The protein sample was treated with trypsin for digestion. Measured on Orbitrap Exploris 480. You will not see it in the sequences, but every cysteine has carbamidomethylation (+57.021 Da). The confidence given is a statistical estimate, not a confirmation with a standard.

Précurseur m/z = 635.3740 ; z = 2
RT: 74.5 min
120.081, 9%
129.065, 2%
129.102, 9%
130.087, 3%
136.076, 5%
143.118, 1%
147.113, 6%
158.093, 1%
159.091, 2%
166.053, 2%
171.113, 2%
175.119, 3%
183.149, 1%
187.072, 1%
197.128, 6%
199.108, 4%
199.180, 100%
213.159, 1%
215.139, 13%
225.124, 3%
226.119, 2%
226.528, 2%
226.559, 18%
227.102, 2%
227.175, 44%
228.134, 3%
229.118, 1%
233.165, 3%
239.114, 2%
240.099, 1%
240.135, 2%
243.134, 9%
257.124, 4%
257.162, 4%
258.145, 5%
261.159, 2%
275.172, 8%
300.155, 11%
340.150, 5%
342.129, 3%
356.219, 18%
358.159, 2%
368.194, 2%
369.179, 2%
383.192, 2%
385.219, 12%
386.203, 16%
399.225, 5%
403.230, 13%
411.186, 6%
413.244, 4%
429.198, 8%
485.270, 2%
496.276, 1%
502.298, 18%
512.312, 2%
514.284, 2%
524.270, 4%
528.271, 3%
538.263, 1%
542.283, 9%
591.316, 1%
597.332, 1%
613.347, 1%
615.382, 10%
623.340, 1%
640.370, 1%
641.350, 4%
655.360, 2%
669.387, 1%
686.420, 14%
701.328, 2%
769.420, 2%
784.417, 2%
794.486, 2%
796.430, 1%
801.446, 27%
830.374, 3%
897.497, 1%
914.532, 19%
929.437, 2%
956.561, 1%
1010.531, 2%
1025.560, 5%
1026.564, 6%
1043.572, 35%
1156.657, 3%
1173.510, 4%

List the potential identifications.
LIEIDALVQQK
Confidence in the match: 99%
Close rivals: none

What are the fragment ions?
199.180 [a2], 227.175 [b2], 1043.572 [y9], 801.446 [y7], 914.532 [y8], 356.219 [b3], 502.298 [y4], 386.203 [y3-NH3], 686.420 [y6], 403.230 [y3], 215.139 [int. IE-CO], 385.219 [y3-H2O], 300.155 [int. IDA], 615.382 [y5], 243.134 [int. IE], 129.102 [y1-H2O], 429.198 [int. EIDA], 275.172 [y2], 147.113 [y1], 1026.564 [y9-H2O iso1], 258.145 [y2-NH3], 399.225 [int. DALV], 1025.560 [y9-H2O], 340.150 [int. EID-H2O], 257.162 [y2-H2O], 257.124 [int. QQ], 130.087 [y1-NH3], 225.124 [int. IE-H2O], 1156.657 [y10], 228.134 [int. VQ], 655.360 [b6], 784.417 [y7-NH3], 358.159 [int. EID], 485.270 [y4-NH3], 187.072 [int. DA], 897.497 [y8-NH3], 229.118 [int. ID], 213.159 [int. LV], 669.387 [y6-NH3]

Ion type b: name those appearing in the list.
b2, b3 and b6.

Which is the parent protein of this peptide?
Uncharacterized protein (Ferpe_0931, H9UBZ9), residues 180 to 190.